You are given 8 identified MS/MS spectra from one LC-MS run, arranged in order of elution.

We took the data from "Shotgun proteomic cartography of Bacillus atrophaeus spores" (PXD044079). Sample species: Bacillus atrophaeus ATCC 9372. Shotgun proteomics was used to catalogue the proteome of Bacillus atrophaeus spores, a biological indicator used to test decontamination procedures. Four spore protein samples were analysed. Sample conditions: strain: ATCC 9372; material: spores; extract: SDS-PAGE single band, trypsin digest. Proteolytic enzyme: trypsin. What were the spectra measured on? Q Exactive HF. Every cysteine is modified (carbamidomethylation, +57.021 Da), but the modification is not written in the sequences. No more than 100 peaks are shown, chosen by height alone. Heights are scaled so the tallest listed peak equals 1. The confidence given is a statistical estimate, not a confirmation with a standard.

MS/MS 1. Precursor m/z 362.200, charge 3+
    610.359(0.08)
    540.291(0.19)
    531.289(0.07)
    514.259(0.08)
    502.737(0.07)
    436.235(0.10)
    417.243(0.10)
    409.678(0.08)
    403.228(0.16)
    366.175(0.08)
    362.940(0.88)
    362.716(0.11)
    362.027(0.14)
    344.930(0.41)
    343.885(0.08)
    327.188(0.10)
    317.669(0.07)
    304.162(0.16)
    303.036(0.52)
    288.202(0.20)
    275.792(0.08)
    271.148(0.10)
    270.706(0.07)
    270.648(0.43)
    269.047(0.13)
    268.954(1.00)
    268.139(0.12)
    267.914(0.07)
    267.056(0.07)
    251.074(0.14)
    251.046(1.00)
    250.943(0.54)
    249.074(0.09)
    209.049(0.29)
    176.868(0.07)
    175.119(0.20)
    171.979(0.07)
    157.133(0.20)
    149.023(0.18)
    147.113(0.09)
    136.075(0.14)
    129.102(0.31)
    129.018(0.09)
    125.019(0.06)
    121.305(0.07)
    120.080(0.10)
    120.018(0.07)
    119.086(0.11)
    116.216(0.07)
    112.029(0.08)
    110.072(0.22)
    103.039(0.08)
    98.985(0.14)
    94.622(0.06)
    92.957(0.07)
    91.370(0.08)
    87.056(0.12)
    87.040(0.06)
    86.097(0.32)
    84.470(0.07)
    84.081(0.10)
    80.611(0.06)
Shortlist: {"QRPATNIER": 0.90}
Chemical formula: C44H77N17O15
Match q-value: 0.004
Interpreted peaks: 175.119 is y1, 304.162 is y2, 417.243 is y3, 531.289 is y4, 514.259 is y4-17, 268.139 is b2-17, 436.235 is b4-17, 86.097 is imm(L/I), 87.056 is imm(N)

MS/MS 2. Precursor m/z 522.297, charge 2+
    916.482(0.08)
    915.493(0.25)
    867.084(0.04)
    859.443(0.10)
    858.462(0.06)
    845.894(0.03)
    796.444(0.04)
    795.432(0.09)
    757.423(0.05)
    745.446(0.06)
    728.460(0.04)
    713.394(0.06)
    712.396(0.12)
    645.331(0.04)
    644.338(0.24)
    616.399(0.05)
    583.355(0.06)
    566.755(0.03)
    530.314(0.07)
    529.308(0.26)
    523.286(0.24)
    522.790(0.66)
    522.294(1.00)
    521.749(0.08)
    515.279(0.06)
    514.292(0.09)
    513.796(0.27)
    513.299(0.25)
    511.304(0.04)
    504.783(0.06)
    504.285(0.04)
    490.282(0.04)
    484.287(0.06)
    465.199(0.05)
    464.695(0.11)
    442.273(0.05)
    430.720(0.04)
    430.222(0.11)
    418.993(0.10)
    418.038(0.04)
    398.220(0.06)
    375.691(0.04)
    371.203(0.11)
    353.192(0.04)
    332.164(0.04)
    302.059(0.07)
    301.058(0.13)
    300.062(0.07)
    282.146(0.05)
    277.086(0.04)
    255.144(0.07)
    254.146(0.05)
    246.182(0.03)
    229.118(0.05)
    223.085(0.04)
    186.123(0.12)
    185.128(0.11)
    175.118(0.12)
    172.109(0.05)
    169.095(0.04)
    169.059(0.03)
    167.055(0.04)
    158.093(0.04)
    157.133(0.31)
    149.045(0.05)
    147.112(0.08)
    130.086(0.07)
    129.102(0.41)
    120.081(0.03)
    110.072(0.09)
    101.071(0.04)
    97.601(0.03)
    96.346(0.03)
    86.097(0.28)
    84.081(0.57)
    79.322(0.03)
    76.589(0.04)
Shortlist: {"KGTIDSPIGR": 0.99}
Chemical formula: C44H78N14O15
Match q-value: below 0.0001
Interpreted peaks: 175.118 is y1, 442.273 is y4, 529.308 is y5, 644.338 is y6, 757.423 is y7, 858.462 is y8, 915.493 is y9, 186.123 is b2, 515.279 is b5, 158.093 is y1-17, 511.304 is y5-18, 169.095 is b2-17, 795.432 is b8-17, 398.220 is b8-17^2, 513.299 is parent-18^2, 522.294 is parent^2, 84.081 is imm(K-17), 86.097 is imm(L/I), 513.796 is parent-18^2 13C, 530.314 is y5 13C

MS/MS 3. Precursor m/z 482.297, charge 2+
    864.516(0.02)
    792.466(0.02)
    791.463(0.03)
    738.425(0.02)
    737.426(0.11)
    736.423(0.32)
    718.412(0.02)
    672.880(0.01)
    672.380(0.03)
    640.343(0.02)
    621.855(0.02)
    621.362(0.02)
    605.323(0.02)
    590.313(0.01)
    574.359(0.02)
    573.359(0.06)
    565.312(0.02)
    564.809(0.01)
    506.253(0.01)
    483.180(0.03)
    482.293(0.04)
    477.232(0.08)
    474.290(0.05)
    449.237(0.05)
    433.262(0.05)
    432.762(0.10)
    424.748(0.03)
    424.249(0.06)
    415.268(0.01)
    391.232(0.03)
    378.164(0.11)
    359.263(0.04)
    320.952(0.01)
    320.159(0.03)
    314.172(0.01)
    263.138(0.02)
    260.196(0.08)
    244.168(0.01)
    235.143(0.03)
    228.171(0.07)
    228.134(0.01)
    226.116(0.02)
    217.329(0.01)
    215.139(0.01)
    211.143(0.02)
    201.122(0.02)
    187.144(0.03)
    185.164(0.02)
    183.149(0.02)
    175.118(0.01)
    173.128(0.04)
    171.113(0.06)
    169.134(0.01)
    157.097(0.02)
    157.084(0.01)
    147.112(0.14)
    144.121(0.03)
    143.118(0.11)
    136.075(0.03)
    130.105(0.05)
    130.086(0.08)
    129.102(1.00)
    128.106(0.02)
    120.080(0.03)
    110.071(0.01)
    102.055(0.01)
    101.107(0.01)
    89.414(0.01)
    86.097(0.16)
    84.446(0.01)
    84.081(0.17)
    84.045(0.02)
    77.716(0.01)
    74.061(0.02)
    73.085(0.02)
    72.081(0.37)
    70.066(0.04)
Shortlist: {"VKYVDVIK": 0.99}
Chemical formula: C46H78N10O12
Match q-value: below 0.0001
Interpreted peaks: 147.112 is y1, 260.196 is y2, 359.263 is y3, 474.290 is y4, 573.359 is y5, 736.423 is y6, 864.516 is y7, 432.762 is y7^2, 228.171 is b2, 391.232 is b3, 605.323 is b5, 129.102 is y1-18, 130.086 is y1-17, 718.412 is y6-18, 424.249 is y7-17^2, 211.143 is b2-17, 482.293 is parent^2, 235.143 is int. YV-28, 263.138 is int. YV, 314.172 is int. VDV, 378.164 is int. YVD, 477.232 is int. YVDV, 72.081 is imm(V), 84.081 is imm(K-17), 86.097 is imm(L/I), 101.107 is imm(K), 136.075 is imm(Y), 73.085 is imm(V) 13C, 130.105 is y1-18 13C, 424.748 is y7-17^2 13C, 433.262 is y7^2 13C, 574.359 is y5 13C, 737.426 is y6 13C, 738.425 is y6 13C2

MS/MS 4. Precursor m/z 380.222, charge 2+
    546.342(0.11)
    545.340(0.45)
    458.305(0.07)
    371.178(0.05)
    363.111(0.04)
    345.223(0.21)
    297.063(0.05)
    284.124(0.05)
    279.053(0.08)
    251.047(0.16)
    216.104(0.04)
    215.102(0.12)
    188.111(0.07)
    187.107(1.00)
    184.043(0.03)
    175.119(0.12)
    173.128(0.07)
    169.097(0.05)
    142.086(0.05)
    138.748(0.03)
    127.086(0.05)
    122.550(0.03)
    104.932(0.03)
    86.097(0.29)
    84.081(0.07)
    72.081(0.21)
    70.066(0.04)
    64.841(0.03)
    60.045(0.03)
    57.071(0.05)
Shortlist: {"DVSIGLR": 0.98}
Chemical formula: C32H58N10O11
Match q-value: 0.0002
Interpreted peaks: 175.119 is y1, 345.223 is y3, 458.305 is y4, 545.340 is y5, 215.102 is b2, 284.124 is b3-18, 187.107 is a2, 60.045 is imm(S), 72.081 is imm(V), 86.097 is imm(L/I), 188.111 is a2 13C, 216.104 is b2 13C, 546.342 is y5 13C

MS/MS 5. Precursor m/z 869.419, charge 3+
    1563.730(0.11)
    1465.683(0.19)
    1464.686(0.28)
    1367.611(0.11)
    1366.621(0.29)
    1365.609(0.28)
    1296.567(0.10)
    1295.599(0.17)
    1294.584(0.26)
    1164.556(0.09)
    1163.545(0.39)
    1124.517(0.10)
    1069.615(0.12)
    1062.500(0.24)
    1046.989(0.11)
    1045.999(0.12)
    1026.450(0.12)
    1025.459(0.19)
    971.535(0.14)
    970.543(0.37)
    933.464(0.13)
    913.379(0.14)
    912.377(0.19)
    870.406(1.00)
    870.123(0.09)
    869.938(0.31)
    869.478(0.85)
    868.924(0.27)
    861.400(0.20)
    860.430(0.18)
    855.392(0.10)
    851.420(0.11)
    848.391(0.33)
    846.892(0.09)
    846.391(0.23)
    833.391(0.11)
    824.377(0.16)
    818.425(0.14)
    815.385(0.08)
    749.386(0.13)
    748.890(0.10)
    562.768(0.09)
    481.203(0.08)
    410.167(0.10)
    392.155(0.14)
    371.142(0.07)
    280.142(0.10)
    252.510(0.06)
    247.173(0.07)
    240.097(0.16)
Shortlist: {"QQSTANNGEIVVAMTEDDEATVKR": 0.90}
Chemical formula: C105H176N32O43S
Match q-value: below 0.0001
Interpreted peaks: 818.425 is y7, 933.464 is y8, 1062.500 is y9, 1163.545 is y10, 1294.584 is y11, 1365.609 is y12, 1464.686 is y13, 1045.999 is y19^2, 240.097 is b2-17, 912.377 is b9-18, 1025.459 is b10-18, 1026.450 is b10-17, 1124.517 is b11-18, 913.379 is b9-18 13C, 1164.556 is y10 13C, 1366.621 is y12 13C, 1465.683 is y13 13C

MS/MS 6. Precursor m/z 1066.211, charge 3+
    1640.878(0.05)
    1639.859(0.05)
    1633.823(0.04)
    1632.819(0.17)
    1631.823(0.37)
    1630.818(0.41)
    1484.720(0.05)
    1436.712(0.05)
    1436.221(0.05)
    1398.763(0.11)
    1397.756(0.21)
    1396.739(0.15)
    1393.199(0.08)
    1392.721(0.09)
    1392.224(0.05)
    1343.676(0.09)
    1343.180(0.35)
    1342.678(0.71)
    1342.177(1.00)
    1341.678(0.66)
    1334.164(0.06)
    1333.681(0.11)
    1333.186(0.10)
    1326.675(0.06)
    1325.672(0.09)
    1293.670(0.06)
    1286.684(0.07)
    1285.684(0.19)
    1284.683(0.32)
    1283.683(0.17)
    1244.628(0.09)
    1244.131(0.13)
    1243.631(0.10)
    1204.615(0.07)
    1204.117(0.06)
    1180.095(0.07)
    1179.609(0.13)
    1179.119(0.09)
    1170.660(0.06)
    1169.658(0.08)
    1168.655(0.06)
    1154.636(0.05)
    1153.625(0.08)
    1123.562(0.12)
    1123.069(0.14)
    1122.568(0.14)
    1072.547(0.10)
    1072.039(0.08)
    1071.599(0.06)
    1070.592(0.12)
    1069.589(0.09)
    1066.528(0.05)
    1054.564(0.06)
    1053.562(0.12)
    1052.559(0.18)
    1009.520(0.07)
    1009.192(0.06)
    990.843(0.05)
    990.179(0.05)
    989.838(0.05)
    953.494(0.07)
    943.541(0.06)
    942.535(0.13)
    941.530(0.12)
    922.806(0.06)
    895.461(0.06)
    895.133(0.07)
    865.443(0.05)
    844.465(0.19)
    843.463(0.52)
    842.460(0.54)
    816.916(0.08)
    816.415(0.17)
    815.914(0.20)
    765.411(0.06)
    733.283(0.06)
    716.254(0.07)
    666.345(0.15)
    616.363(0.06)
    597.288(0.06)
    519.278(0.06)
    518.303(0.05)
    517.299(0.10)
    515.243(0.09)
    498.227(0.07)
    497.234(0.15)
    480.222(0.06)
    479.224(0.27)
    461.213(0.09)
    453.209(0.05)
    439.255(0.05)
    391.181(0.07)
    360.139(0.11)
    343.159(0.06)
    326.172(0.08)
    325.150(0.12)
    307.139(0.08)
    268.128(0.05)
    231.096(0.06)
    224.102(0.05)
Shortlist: {"TAGPSTPVEITGLNEVPHAGDQFLVFKDEK": 0.99}
Chemical formula: C143H222N36O47
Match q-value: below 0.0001
Interpreted peaks: 391.181 is y3, 519.278 is y4, 666.345 is y5, 765.411 is y6, 1153.625 is y9, 1325.672 is y11, 1396.739 is y12, 1630.818 is y14, 815.914 is y14^2, 865.443 is y15^2, 1072.039 is y19^2, 1122.568 is y20^2, 1179.119 is y21^2, 1243.631 is y22^2, 1341.678 is y24^2, 1392.224 is y25^2, 989.838 is y27^3, 515.243 is b6, 953.494 is b10, 1333.186 is y24-17^2, 497.234 is b6-18, 325.150 is int. NEV-18, 326.172 is int. PVE, 343.159 is int. NEV, 439.255 is int. PVEI, 816.415 is y14^2 13C, 816.916 is y14^2 13C2, 990.179 is y27^3 13C, 1072.547 is y19^2 13C, 1123.069 is y20^2 13C, 1123.562 is y20^2 13C2, 1154.636 is y9 13C, 1244.131 is y22^2 13C, 1244.628 is y22^2 13C2, 1326.675 is y11 13C, 1333.681 is y24-17^2 13C, 1342.177 is y24^2 13C, 1342.678 is y24^2 13C2, 1343.180 is y24^2 13C3, 1392.721 is y25^2 13C, 1631.823 is y14 13C, 1632.819 is y14 13C2, 1633.823 is y14 13C3
Looks chimeric with: TEEMNQIDVQVPEVGDVVK, charge 2, m/z 1065.03; its peaks: 231.096 is b2, 360.139 is b3, 517.299 is y5, 616.363 is y6, 733.283 is b6, 842.460 is y8, 941.530 is y9, 1069.589 is y10, 1168.655 is y11, 1283.683 is y12

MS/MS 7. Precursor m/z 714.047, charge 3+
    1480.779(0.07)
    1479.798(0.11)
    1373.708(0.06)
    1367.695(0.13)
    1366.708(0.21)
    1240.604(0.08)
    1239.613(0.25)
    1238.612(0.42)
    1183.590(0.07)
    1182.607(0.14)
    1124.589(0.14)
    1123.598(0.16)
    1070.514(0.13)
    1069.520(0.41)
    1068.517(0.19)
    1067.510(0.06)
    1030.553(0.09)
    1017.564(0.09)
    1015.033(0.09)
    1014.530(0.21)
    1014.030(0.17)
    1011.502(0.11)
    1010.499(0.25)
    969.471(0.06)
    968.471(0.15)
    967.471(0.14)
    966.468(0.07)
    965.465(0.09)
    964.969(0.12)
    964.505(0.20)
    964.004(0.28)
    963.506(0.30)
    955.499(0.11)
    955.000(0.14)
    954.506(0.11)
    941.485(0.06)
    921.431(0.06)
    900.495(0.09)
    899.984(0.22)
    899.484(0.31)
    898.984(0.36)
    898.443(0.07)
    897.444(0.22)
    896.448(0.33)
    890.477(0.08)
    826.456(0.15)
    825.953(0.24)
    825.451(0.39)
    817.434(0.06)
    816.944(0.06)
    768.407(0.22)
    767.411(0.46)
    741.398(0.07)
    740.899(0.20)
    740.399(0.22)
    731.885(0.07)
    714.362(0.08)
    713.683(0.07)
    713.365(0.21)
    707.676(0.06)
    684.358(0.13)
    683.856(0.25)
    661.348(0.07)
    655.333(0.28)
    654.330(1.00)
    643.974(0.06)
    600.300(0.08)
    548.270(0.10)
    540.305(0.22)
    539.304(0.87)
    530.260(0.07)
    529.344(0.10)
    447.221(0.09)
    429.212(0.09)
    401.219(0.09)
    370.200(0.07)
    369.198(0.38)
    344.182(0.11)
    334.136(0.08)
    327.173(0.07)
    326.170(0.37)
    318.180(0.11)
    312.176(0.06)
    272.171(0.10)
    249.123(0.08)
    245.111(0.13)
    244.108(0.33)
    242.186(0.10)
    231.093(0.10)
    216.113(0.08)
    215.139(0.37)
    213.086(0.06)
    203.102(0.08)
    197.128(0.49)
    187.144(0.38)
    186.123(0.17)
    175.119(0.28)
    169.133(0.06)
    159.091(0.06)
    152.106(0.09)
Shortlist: {"LTEFGIIKDLNEIDGIGHR": 0.90}
Chemical formula: C95H154N26O30
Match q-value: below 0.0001
Interpreted peaks: 175.119 is y1, 312.176 is y2, 369.198 is y3, 539.304 is y5, 654.330 is y6, 767.411 is y7, 896.448 is y8, 1010.499 is y9, 1123.598 is y10, 1238.612 is y11, 1366.708 is y12, 683.856 is y12^2, 1479.798 is y13, 740.399 is y13^2, 825.451 is y15^2, 898.984 is y16^2, 963.506 is y17^2, 1014.030 is y18^2, 215.139 is b2, 344.182 is b3, 548.270 is b5, 661.348 is b6, 1017.564 is b9, 731.885 is y13-17^2, 816.944 is y15-17^2, 890.477 is y16-17^2, 954.506 is y17-18^2, 197.128 is b2-18, 326.170 is b3-18, 530.260 is b5-18, 187.144 is a2, 242.186 is int. IK, 318.180 is int. FGI, 334.136 is int. EFG, 447.221 is int. EFGI, 327.173 is b3-18 13C, 370.200 is y3 13C, 540.305 is y5 13C, 655.333 is y6 13C, 684.358 is y12^2 13C, 740.899 is y13^2 13C, 741.398 is y13^2 13C2, 825.953 is y15^2 13C, 826.456 is y15^2 13C2, 897.444 is y8 13C, 898.443 is y8 13C2, 899.484 is y16^2 13C, 899.984 is y16^2 13C2, 955.000 is y17-18^2 13C, 955.499 is y17-18^2 13C2, 964.004 is y17^2 13C, 964.505 is y17^2 13C2, 1011.502 is y9 13C, 1014.530 is y18^2 13C, 1015.033 is y18^2 13C2, 1239.613 is y11 13C

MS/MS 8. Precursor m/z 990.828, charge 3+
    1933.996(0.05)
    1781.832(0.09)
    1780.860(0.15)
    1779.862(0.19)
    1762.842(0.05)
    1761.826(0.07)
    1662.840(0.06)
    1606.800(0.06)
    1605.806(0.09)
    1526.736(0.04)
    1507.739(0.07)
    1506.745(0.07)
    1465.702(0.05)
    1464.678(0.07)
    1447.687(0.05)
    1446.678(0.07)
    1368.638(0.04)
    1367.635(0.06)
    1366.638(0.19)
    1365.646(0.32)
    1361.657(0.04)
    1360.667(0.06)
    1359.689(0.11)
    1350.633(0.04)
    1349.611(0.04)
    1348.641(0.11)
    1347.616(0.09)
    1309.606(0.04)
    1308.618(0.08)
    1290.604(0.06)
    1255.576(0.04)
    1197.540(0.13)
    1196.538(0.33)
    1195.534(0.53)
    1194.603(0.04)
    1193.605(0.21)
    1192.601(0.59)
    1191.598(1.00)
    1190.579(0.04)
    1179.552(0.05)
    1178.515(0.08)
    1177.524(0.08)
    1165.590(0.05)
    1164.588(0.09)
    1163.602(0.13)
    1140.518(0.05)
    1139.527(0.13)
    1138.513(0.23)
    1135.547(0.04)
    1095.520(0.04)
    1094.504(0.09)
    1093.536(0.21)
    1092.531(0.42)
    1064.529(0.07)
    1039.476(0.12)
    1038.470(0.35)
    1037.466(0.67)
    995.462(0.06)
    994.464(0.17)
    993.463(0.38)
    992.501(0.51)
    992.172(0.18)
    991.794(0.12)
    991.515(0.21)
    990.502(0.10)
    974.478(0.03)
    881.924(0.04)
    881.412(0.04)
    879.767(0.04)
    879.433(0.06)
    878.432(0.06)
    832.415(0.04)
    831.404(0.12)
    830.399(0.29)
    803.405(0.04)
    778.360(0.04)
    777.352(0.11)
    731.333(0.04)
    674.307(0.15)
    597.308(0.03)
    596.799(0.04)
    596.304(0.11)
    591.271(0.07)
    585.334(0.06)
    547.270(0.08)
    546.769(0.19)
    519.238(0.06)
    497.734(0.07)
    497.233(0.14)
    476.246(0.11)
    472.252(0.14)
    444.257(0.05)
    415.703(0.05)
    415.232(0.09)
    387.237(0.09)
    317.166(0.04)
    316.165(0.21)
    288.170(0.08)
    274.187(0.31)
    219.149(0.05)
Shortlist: {"RVDSTDGVYVVPAFVGLGTPYWDSDVR": 0.99}
Chemical formula: C135H200N34O42
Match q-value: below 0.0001
Interpreted peaks: 274.187 is y2, 476.246 is y4, 591.271 is y5, 777.352 is y6, 1037.466 is y8, 519.238 is y8^2, 1138.513 is y9, 1195.534 is y10, 1308.618 is y11, 1365.646 is y12, 1779.862 is y16, 674.307 is b6, 731.333 is b7, 830.399 is b8, 415.703 is b8^2, 993.463 is b9, 497.233 is b9^2, 1092.531 is b10, 546.769 is b10^2, 1191.598 is b11, 596.304 is b11^2, 1359.689 is b13, 1506.745 is b14, 1605.806 is b15, 1662.840 is b16, 1933.996 is b19, 1177.524 is y10-18, 1290.604 is y11-18, 1347.616 is y12-18, 881.924 is y16-17^2, 1064.529 is a10, 1163.602 is a11, 316.165 is int. PAF, 415.232 is int. VPAF, 472.252 is int. PAFVG, 585.334 is int. PAFVGL, 317.166 is int. PAF 13C, 497.734 is b9^2 13C, 547.270 is b10^2 13C, 778.360 is y6 13C, 831.404 is b8 13C, 832.415 is b8 13C2, 994.464 is b9 13C, 995.462 is b9 13C2, 1038.470 is y8 13C, 1039.476 is y8 13C2, 1093.536 is b10 13C, 1192.601 is b11 13C, 1193.605 is b11 13C2, 1194.603 is b11 13C3, 1196.538 is y10 13C, 1197.540 is y10 13C2, 1366.638 is y12 13C, 1367.635 is y12 13C2, 1368.638 is y12 13C3, 1507.739 is b14 13C, 1606.800 is b15 13C, 1780.860 is y16 13C